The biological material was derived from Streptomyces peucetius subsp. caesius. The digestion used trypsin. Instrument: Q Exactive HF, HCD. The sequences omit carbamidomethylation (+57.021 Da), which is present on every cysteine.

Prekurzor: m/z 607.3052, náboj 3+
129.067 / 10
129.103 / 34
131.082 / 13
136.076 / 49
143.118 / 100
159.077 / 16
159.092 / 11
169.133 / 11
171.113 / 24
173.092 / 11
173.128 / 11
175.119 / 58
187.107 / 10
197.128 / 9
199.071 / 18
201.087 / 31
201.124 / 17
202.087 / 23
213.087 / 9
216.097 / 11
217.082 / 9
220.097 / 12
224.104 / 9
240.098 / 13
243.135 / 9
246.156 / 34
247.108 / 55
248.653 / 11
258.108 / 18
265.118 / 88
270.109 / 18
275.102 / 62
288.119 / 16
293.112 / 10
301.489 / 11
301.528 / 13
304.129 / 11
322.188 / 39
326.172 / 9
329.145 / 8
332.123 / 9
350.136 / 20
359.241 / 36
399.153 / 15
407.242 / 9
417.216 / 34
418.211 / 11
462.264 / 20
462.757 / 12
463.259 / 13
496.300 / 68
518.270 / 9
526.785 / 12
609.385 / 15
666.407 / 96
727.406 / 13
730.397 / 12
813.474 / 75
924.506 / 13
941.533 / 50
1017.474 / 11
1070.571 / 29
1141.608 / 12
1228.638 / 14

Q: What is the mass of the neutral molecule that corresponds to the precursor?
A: Taking the proton mass 1.00728 off the m/z and then multiplying by 3 gives 1818.894 Da.

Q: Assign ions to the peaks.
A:
internal-SA-CO 131.082
Y immonium 136.076
internal-GI-CO 143.118
internal-SA 159.077
internal-GI 171.113
internal-AE-CO 173.092
y1 175.119
internal-ES-H2O 199.071
internal-AE 201.087
internal-ES 217.082
internal-EQ-H2O 240.098
internal-IE 243.135
y2 246.156
y4^2+ 248.653
internal-EQ 258.108
a2 265.118
internal-ESA-H2O 270.109
b2-H2O 275.102
internal-ESA 288.119
b2 293.112
internal-HLA 322.188
internal-AEQ 329.145
b3-H2O 332.123
b3 350.136
y3 359.241
y7^2+ 407.242
y8-NH3^2+ 462.757
y8-NH3^2+ isotope 463.259
y4 496.300
y9-H2O^2+ 526.785
y5 609.385
y6 666.407
y7 813.474
y8-NH3 924.506
y8 941.533
y9 1070.571
y10 1141.608
y11 1228.638

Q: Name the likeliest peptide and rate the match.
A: EYGIESAEQFGIHLAR (secure)

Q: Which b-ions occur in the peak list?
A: b2 and b3.